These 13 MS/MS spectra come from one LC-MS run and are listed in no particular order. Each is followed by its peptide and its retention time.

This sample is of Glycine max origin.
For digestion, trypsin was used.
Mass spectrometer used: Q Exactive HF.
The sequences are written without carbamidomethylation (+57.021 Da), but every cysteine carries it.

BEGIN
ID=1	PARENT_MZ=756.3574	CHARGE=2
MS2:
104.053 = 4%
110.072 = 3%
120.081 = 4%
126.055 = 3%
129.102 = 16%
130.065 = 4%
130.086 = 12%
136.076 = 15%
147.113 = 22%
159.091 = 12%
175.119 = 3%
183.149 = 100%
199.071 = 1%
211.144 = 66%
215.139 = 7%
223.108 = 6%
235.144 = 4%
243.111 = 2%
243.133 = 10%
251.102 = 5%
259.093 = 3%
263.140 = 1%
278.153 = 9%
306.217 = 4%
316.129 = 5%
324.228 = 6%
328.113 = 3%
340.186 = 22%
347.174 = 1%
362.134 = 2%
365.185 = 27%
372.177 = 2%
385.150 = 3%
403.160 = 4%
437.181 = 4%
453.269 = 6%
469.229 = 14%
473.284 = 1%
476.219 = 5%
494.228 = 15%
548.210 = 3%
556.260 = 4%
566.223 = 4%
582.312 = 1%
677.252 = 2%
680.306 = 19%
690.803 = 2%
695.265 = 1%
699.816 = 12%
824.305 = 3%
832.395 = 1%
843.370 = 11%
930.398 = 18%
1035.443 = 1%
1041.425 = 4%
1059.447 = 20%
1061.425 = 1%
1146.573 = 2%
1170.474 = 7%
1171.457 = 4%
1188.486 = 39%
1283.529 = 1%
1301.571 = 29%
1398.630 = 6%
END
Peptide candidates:
  LPLEESYWESMK (prob. 99%)
Peak labels:
y1: 147.113
y2: 278.153
y3: 365.185
y4: 494.228
y5: 680.306
y6: 843.370
y7: 930.398
y8: 1059.447
y9: 1188.486
y10: 1301.571
y11: 1398.630
y11²⁺: 699.816
b2: 211.144
b3: 324.228
b4: 453.269
b5: 582.312
y1-H2O: 129.102
y1-NH3: 130.086
y3-H2O: 347.174
y4-H2O: 476.219
y8-H2O: 1041.425
y9-H2O: 1170.474
y9-NH3: 1171.457
y11-H2O²⁺: 690.803
b3-H2O: 306.217
a2: 183.149
internal-LE-CO: 215.139
internal-SY-CO: 223.108
internal-LE: 243.133
internal-SY: 251.102
internal-EE: 259.093
internal-WE: 316.129
internal-PLE: 340.186
internal-LEE: 372.177
internal-WES-H2O: 385.150
internal-WES: 403.160
internal-SYW: 437.181
internal-PLEE: 469.229
internal-PLEES: 556.260
internal-ESYW: 566.223
M immonium: 104.053
Y immonium: 136.076
W immonium: 159.091
Retention time: 102.3 min

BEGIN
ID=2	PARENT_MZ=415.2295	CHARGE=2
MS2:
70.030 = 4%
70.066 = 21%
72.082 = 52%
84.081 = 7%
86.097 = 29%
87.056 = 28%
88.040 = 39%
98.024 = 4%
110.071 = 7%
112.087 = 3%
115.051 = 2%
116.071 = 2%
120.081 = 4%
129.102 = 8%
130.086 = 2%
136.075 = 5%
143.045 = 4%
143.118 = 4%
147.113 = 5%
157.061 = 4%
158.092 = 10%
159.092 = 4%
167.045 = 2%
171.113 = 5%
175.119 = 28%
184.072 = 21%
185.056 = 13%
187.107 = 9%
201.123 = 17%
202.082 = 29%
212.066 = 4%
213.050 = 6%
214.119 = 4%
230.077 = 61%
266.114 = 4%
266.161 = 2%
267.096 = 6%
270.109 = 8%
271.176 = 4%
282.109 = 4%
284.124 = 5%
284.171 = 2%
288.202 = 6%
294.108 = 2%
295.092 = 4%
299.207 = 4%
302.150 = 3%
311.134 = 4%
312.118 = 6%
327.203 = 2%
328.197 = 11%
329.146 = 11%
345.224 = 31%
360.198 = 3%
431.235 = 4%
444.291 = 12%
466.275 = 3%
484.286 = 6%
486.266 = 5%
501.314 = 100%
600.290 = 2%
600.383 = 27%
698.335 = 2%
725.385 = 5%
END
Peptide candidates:
  NDVGVGLR (prob. 99%)
Peak labels:
y1: 175.119
y2: 288.202
y3: 345.224
y4: 444.291
y5: 501.314
y6: 600.383
b2: 230.077
b3: 329.146
y1-NH3: 158.092
y2-NH3: 271.176
y3-NH3: 328.197
y5-NH3: 484.286
b2-H2O: 212.066
b2-NH3: 213.050
b3-H2O: 311.134
b3-NH3: 312.118
a1: 87.056
a2: 202.082
internal-GL-CO: 143.118
internal-GL: 171.113
internal-GVG: 214.119
internal-GVGL: 327.203
V immonium: 72.082
L/I immonium: 86.097
D immonium: 88.040
R-NH3 immonium: 112.087
Retention time: 51.1 min

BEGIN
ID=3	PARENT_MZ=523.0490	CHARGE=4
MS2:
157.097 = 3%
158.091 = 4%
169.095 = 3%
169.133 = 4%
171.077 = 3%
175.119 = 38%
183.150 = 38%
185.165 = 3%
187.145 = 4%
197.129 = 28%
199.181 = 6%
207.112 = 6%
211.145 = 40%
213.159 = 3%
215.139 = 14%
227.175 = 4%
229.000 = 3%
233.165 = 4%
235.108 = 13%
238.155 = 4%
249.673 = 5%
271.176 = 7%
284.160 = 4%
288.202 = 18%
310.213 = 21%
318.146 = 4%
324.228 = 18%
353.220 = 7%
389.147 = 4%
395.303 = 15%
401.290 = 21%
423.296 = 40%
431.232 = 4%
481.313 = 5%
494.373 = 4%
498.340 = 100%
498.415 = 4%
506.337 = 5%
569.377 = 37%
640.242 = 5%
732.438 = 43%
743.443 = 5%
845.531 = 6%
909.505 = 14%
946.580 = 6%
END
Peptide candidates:
  VPIIVTGNDFSTLYAPLIR (prob. 99%)
Peak labels:
y1: 175.119
y2: 288.202
y3: 401.290
y4: 498.340
y4²⁺: 249.673
y5: 569.377
y6: 732.438
y7: 845.531
y8: 946.580
b2: 197.129
b3: 310.213
b4: 423.296
b9: 909.505
y1-NH3: 158.091
y2-NH3: 271.176
y4-NH3: 481.313
a2: 169.133
a4: 395.303
internal-AP: 169.095
internal-PI-CO: 183.150
internal-IV-CO: 185.165
internal-TL-CO: 187.145
internal-II-CO: 199.181
internal-FS-CO: 207.112
internal-PI: 211.145
internal-IV: 213.159
internal-TL: 215.139
internal-II: 227.175
internal-FS: 235.108
internal-PII: 324.228
Retention time: 124.7 min

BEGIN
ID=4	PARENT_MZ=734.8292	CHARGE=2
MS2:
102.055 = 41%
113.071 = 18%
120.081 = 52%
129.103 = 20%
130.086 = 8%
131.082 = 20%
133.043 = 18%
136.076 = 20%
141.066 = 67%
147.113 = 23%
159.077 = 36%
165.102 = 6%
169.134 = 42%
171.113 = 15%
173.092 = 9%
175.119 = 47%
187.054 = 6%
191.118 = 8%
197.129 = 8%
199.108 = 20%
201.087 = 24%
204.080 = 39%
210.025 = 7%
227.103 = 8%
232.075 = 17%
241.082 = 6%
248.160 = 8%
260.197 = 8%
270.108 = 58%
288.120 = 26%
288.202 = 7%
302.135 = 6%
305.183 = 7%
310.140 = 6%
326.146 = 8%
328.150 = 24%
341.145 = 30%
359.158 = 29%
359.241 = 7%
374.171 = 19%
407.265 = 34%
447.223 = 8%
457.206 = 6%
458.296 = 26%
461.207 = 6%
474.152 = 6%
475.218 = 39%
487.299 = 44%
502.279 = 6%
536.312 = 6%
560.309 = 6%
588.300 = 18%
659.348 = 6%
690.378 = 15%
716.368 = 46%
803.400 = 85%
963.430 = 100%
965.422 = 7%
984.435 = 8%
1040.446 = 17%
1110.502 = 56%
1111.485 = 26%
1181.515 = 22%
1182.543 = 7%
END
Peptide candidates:
  GTEAFCSGGDQALR (prob. 99%)
Peak labels:
y1: 175.119
y2: 288.202
y3: 359.241
y4: 487.299
y6: 659.348
y7: 716.368
y8: 803.400
y9: 963.430
y10: 1110.502
b2: 159.077
b3: 288.120
b4: 359.158
b2-H2O: 141.066
b3-H2O: 270.108
b4-H2O: 341.145
a2: 131.082
internal-EA-CO: 173.092
internal-EA: 201.087
internal-TEA: 302.135
E immonium: 102.055
F immonium: 120.081
C(cam) immonium: 133.043
Retention time: 62.3 min

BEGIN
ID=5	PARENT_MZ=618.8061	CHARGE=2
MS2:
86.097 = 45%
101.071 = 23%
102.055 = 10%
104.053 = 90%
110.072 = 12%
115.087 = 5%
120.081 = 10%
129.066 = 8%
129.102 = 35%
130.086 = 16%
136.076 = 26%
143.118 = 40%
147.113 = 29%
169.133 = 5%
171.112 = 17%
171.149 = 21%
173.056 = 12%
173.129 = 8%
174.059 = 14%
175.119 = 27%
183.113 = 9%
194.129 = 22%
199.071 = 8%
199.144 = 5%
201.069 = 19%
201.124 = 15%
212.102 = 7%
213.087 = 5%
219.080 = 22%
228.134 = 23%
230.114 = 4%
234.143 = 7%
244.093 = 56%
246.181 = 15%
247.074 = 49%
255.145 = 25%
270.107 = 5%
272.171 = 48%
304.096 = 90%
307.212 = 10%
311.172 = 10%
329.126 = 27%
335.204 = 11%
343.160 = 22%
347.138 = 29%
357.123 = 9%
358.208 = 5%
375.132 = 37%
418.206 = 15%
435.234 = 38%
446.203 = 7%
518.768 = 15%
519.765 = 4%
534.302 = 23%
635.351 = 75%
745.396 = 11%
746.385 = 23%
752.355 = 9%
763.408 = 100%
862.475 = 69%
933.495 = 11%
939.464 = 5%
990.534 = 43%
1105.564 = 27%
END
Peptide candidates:
  MDGAVQTVYPR (prob. 99%)
Peak labels:
y1: 175.119
y2: 272.171
y3: 435.234
y4: 534.302
y5: 635.351
y6: 763.408
y7: 862.475
y9: 990.534
y10: 1105.564
b2: 247.074
b3: 304.096
b4: 375.132
y2-NH3: 255.145
y3-NH3: 418.206
y6-H2O: 745.396
y6-NH3: 746.385
b4-H2O: 357.123
a2: 219.080
a4: 347.138
internal-GA: 129.066
internal-AV-CO: 143.118
internal-AV: 171.112
internal-DG: 173.056
internal-TV-CO: 173.129
internal-TV-H2O: 183.113
internal-TV: 201.124
internal-QT-H2O: 212.102
internal-VQ: 228.134
internal-QT: 230.114
internal-DGA: 244.093
internal-DGAV: 343.160
Q immonium: 101.071
M immonium: 104.053
Y immonium: 136.076
Retention time: 63.0 min

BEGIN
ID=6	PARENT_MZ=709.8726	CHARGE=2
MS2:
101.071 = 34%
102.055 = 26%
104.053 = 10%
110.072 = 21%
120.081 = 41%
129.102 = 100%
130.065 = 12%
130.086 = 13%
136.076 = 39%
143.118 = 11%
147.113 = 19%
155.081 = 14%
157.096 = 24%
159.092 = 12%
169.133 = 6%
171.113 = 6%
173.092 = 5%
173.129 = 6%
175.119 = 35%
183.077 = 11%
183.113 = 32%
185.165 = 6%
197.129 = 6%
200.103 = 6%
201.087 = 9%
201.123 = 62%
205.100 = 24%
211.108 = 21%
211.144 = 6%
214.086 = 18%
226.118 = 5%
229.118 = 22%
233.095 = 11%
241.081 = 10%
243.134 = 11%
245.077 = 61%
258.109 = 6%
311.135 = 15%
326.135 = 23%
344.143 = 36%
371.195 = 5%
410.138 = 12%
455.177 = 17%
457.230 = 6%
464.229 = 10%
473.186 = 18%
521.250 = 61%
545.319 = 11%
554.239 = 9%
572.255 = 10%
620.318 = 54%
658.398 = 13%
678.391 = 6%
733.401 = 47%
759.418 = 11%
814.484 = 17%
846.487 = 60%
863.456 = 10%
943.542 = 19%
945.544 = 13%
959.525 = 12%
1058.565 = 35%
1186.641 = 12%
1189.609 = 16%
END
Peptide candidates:
  EVDEVLLVGGMTR via the M+1 peak (prob. 90%)
  TMKDEGVIALWR (prob. 5%)
Another sequence also explains some of the peaks.
Peak labels under the best match:
y1: 175.119
y4: 464.229
y5: 521.250
y6: 620.318
y7: 733.401
y8: 846.487
y9: 945.544
y11: 1189.609
b2: 229.118
b3: 344.143
b4: 473.186
b5: 572.255
b2-H2O: 211.108
b3-H2O: 326.135
b4-H2O: 455.177
b5-H2O: 554.239
a1: 102.055
a2: 201.123
internal-VG-CO: 129.102
internal-VG: 157.096
internal-MT-CO: 205.100
internal-MT: 233.095
internal-DE: 245.077
internal-DEVL: 457.230
M immonium: 104.053
Retention time: 99.3 min

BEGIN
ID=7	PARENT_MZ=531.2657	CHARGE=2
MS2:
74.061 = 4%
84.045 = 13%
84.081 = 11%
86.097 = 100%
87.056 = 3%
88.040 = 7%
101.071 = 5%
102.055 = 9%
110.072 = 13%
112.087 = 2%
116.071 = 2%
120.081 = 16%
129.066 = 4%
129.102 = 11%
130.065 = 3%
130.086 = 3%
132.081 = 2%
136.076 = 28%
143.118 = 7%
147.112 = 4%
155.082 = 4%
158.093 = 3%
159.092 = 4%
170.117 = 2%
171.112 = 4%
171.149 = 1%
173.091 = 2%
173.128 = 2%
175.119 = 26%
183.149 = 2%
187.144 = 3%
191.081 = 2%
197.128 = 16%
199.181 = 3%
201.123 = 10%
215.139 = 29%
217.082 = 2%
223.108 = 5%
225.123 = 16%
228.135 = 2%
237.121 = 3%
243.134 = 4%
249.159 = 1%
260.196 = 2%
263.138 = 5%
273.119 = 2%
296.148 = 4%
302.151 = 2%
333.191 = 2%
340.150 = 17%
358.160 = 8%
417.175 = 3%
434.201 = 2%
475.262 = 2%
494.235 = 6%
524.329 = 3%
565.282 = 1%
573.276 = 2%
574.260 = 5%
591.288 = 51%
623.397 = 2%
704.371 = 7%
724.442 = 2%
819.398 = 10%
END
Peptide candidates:
  EIDIPGFDR (prob. 99%)
Peak labels:
y1: 175.119
y4: 494.235
y5: 591.288
y5²⁺: 296.148
y6: 704.371
y7: 819.398
b2: 243.134
b3: 358.160
y1-NH3: 158.093
y2-NH3: 273.119
y5-H2O: 573.276
y5-NH3: 574.260
b2-H2O: 225.123
b3-H2O: 340.150
a1: 102.055
a2: 215.139
internal-PG: 155.082
internal-PGF: 302.151
internal-PGFD: 417.175
E-H2O immonium: 84.045
L/I immonium: 86.097
D immonium: 88.040
R-NH3 immonium: 112.087
F immonium: 120.081
Retention time: 95.7 min

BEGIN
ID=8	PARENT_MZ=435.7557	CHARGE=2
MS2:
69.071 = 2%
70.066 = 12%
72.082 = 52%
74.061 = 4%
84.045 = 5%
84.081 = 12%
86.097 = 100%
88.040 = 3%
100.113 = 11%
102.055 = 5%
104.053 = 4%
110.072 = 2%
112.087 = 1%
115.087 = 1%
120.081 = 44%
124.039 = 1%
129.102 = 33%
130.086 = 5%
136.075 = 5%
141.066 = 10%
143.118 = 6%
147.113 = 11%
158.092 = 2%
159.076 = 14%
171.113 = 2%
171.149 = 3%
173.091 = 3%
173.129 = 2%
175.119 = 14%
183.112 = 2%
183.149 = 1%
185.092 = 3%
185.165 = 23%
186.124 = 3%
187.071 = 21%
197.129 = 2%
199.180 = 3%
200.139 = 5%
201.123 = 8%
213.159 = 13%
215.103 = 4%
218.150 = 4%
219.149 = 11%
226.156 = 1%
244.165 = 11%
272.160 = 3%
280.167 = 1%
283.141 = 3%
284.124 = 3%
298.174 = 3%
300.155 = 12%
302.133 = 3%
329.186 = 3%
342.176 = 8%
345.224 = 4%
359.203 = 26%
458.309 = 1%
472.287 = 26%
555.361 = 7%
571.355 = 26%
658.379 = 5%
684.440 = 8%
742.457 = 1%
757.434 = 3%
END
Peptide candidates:
  GEIVIPSR (prob. 99%)
Peak labels:
y1: 175.119
y3: 359.203
y4: 472.287
y5: 571.355
y6: 684.440
b2: 187.071
b3: 300.155
y1-NH3: 158.092
y3-NH3: 342.176
a2: 159.076
a3: 272.160
internal-PS: 185.092
internal-IV-CO: 185.165
internal-IV: 213.159
internal-IPS-H2O: 280.167
internal-IPS: 298.174
P immonium: 70.066
V immonium: 72.082
E-H2O immonium: 84.045
L/I immonium: 86.097
E immonium: 102.055
R-NH3 immonium: 112.087
Retention time: 63.4 min

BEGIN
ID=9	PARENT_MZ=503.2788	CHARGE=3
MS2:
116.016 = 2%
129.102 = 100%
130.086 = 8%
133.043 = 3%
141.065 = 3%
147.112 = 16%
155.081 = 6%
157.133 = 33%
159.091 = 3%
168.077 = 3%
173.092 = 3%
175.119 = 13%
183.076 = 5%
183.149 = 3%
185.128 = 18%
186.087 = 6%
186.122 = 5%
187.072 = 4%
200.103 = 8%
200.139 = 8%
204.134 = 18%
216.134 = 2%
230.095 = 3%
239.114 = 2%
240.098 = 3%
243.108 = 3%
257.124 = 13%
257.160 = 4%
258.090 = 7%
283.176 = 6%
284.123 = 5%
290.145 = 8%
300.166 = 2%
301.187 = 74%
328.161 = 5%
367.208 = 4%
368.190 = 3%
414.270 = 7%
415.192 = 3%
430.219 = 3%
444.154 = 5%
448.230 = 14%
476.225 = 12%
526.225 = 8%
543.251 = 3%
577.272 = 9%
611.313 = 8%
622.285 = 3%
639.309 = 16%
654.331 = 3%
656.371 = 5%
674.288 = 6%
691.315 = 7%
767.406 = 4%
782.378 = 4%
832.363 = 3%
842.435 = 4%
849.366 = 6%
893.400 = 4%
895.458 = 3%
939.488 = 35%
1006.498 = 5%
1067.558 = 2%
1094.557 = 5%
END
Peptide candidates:
  IAQGAKPGEGGQLPGK (prob. 99%)
Peak labels:
y1: 147.112
y2: 204.134
y3: 301.187
y4: 414.270
y7: 656.371
y9: 842.435
y10: 939.488
b2: 185.128
b12: 1094.557
y1-H2O: 129.102
y1-NH3: 130.086
y2-H2O: 186.122
y3-H2O: 283.176
y8-H2O: 767.406
a2: 157.133
internal-GGQ: 243.108
internal-AQG: 257.124
internal-GAK: 257.160
internal-PGE: 284.123
internal-AQGA: 328.161
internal-PGEGGQ: 526.225
Retention time: 45.8 min

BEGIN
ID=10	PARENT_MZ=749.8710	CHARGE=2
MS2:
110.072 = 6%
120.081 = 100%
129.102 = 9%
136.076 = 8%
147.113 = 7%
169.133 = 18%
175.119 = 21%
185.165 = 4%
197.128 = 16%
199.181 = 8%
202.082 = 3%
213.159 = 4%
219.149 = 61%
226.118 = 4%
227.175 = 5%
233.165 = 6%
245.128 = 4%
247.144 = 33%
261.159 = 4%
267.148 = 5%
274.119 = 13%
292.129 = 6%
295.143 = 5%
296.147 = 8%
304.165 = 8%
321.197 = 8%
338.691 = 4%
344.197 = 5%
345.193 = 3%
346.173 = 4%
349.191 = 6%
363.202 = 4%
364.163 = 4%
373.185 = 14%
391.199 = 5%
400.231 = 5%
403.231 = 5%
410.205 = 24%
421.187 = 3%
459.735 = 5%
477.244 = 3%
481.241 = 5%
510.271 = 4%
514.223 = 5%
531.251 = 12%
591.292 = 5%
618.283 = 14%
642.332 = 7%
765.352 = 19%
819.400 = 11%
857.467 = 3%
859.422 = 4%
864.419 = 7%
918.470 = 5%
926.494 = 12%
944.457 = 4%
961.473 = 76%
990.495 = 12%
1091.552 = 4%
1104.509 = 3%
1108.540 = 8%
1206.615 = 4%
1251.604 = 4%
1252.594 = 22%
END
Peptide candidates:
  FVGSFPVFSPSGDR (prob. 99%)
Peak labels:
y1: 175.119
y5: 531.251
y6: 618.283
y7: 765.352
y8: 864.419
y9: 961.473
y9²⁺: 481.241
y10: 1108.540
y12: 1252.594
b2: 247.144
b3: 304.165
b4: 391.199
y5-NH3: 514.223
b4-H2O: 373.185
a2: 219.149
a4: 363.202
internal-PV-CO: 169.133
internal-PV: 197.128
internal-FP: 245.128
internal-GSF-H2O: 274.119
internal-GSF: 292.129
internal-FPV: 344.197
F immonium: 120.081
Retention time: 103.4 min

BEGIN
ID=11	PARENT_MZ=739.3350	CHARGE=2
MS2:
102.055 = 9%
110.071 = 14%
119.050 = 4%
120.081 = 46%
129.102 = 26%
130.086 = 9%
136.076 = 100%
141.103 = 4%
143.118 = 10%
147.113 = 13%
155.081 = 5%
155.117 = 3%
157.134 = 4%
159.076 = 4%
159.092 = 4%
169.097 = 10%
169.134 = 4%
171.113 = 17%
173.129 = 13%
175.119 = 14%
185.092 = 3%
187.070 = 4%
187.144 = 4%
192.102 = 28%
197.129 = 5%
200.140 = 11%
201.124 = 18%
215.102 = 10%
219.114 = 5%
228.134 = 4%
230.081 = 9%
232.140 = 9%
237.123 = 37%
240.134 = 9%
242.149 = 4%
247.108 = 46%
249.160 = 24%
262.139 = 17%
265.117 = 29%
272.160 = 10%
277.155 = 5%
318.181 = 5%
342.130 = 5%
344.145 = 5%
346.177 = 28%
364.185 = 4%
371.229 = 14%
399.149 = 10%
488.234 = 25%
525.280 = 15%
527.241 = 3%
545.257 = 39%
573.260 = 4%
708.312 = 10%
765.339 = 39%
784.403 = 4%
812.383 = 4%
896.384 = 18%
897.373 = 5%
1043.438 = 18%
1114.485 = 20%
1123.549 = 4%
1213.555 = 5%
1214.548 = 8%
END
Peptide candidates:
  YTVAFMGYGPEDK (prob. 99%)
Peak labels:
y1: 147.113
y2: 262.139
y4: 488.234
y5: 545.257
y6: 708.312
y7: 765.339
y8: 896.384
y9: 1043.438
y10: 1114.485
y11: 1213.555
b2: 265.117
b3: 364.185
y1-H2O: 129.102
y1-NH3: 130.086
y5-H2O: 527.241
b2-H2O: 247.108
b3-H2O: 346.177
a2: 237.123
internal-VA-CO: 143.118
internal-GP: 155.081
internal-VA: 171.113
internal-TV-CO: 173.129
internal-TV: 201.124
internal-AF: 219.114
internal-TVA: 272.160
internal-VAF: 318.181
internal-PED: 342.130
internal-GPED: 399.149
E immonium: 102.055
F immonium: 120.081
Y immonium: 136.076
Retention time: 94.4 min

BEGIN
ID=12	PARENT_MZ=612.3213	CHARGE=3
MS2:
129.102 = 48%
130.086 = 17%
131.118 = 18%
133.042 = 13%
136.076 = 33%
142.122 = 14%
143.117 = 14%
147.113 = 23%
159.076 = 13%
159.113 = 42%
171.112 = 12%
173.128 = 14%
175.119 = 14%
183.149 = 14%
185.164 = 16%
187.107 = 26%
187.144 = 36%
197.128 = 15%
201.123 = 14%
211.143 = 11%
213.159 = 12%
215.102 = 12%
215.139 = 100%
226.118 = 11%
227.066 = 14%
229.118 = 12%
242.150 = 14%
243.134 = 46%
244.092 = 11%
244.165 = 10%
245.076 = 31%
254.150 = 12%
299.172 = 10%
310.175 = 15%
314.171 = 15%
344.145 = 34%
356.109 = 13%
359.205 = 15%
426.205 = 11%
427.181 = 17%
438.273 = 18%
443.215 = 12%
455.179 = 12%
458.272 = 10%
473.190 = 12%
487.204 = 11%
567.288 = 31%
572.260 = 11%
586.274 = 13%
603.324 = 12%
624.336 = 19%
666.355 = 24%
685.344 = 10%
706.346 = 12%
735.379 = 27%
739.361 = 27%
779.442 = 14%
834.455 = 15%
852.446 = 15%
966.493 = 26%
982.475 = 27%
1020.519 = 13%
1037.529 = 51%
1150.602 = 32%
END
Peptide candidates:
  LEEDVVIANLDADKYK (prob. 99%)
Peak labels:
y1: 147.113
y2: 310.175
y3: 438.273
y5: 624.336
y6: 739.361
y7: 852.446
y8: 966.493
y9: 1037.529
y10: 1150.602
b2: 243.134
b4: 487.204
b5: 586.274
b6: 685.344
y1-H2O: 129.102
y1-NH3: 130.086
y10-NH3²⁺: 567.288
y12-NH3²⁺: 666.355
a2: 215.139
internal-VI-CO: 185.164
internal-DV-CO: 187.107
internal-LD-CO: 201.123
internal-VI: 213.159
internal-DV: 215.102
internal-ED-H2O: 227.066
internal-LD: 229.118
internal-ED: 245.076
internal-IAN: 299.172
internal-DVV: 314.171
internal-EDV: 344.145
internal-EDVV: 443.215
internal-EEDV: 473.190
Y immonium: 136.076
Retention time: 95.6 min

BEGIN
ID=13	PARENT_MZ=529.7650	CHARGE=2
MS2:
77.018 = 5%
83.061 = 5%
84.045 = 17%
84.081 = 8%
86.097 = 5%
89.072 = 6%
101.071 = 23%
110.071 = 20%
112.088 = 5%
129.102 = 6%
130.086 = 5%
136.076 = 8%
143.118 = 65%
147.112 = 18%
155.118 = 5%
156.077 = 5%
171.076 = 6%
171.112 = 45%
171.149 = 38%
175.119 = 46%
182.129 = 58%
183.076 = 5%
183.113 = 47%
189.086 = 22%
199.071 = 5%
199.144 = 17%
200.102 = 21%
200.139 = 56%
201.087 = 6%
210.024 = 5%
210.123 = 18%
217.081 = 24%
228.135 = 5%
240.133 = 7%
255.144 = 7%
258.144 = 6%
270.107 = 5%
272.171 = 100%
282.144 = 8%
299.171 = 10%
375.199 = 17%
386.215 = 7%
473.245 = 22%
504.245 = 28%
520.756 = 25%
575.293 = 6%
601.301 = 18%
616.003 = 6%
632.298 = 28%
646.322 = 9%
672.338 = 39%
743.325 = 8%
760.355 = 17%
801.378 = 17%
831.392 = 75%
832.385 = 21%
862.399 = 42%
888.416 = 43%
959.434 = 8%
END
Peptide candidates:
  VASEAQSGGPR (prob. 99%)
Peak labels:
y1: 175.119
y2: 272.171
y4: 386.215
y5: 473.245
y6: 601.301
y7: 672.338
y8: 801.378
y9: 888.416
b2: 171.112
b3: 258.144
y2-NH3: 255.144
b3-H2O: 240.133
a2: 143.118
parent-H2O²⁺: 520.756
E-H2O immonium: 84.045
Q immonium: 101.071
R-NH3 immonium: 112.088
Probable second peptide in the scan: QVAQQEAER, charge 2, m/z 529.76; its peaks: b2 228.135, b3 299.171, y3 375.199, y5 632.298, y6 760.355, y7 831.392
Retention time: 31.1 min